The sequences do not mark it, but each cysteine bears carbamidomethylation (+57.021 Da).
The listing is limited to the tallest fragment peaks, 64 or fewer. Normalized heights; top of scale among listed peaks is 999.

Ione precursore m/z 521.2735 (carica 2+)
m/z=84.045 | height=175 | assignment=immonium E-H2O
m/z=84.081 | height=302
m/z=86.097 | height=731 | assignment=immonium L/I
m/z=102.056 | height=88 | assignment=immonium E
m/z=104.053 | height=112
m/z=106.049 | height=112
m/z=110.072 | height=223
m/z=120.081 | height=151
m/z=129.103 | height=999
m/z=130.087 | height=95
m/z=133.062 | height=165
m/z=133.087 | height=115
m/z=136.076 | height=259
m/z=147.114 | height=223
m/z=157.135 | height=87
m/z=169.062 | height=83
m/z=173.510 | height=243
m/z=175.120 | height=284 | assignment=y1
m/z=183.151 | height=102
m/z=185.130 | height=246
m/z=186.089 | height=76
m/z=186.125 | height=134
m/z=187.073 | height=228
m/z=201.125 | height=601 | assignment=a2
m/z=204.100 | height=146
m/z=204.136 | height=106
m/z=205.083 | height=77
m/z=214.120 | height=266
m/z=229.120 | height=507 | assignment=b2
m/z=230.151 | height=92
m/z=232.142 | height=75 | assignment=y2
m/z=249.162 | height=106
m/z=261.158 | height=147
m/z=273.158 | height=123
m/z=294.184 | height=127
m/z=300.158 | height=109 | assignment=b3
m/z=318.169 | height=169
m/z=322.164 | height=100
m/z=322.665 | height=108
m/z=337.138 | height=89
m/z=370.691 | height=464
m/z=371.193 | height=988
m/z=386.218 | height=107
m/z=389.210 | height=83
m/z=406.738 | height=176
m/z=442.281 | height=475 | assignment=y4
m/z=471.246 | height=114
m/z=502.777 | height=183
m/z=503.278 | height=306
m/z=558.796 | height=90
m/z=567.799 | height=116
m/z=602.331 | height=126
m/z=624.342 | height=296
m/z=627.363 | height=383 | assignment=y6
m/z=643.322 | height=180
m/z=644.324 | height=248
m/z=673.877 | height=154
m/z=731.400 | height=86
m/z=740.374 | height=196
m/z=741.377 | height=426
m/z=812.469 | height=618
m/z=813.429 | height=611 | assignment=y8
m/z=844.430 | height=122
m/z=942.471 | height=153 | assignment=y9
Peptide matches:
1. VEADGQPIGR | near certain
PTMs: none; Chemical formula: C43H72N14O16; Share of listed intensity explained: 28%; Backbone bonds with an ion: 7 of 9; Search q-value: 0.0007; Species: Saccharomyces cerevisiae; Specificity: one end was not made by the enzyme

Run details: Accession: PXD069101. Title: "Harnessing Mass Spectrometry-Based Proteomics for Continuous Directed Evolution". Taxon: Saccharomyces cerevisiae. Experimental condition: method: nano C18 LC, Orbitrap Fusion DDA, label-free. The peptides come from proteins digested with trypsin. Fragmentation: HCD.